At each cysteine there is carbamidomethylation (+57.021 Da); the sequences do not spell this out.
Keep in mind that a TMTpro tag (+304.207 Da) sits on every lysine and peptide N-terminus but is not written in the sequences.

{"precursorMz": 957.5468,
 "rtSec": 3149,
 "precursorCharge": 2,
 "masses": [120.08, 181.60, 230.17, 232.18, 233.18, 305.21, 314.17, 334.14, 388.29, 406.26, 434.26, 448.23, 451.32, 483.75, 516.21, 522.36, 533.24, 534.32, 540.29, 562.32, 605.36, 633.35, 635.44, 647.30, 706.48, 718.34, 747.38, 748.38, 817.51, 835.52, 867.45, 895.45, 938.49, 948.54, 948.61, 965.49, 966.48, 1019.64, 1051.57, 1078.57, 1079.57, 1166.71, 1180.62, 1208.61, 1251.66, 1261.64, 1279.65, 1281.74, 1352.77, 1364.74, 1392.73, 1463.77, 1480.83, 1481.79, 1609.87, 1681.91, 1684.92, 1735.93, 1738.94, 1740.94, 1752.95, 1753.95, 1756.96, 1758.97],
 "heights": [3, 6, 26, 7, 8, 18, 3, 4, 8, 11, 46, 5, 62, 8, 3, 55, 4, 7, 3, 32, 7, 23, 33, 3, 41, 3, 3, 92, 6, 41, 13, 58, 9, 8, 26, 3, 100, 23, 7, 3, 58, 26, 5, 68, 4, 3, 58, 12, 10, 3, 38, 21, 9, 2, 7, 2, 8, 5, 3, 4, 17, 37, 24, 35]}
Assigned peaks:
120.08 → imm(F)
305.21 → intact tag
314.17 → int. AIE
334.14 → int. ADF
406.26 → a1
434.26 → b1
451.32 → y1
522.36 → y2
534.32 → a2
562.32 → b2
605.36 → a3
633.35 → b3
635.44 → y3
706.48 → y4
748.38 → b4
817.51 → y5-H2O
835.52 → y5
867.45 → a5
895.45 → b5
938.49 → a6
948.54 → parent-H2O²⁺
948.61 → y6
966.48 → b6
1019.64 → y7
1051.57 → a7
1079.57 → b7
1166.71 → y8
1180.62 → a8
1208.61 → b8
1251.66 → a9
1261.64 → b9-H2O
1279.65 → b9
1281.74 → y9
1352.77 → y10
1364.74 → a10
1392.73 → b10
1463.77 → b11
1480.83 → y11
Sequence: EQADFAIEALAK (favoured); alternatively EQADFALEALAK (outside chance)
Leucine and isoleucine cannot be told apart here.
Measured neutral mass: 1913.079 Da

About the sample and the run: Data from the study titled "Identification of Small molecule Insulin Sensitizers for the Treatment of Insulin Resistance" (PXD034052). In terms of species, the sample is from Mus musculus. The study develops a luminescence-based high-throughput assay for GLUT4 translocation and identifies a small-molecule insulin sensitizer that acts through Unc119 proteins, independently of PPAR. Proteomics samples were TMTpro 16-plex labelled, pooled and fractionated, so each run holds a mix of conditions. Sample conditions: multiplex: pooled TMTpro-16plex channels of mixed experimental conditions. Protein cleavage by trypsin. Data were collected with HCD fragmentation on Orbitrap Eclipse.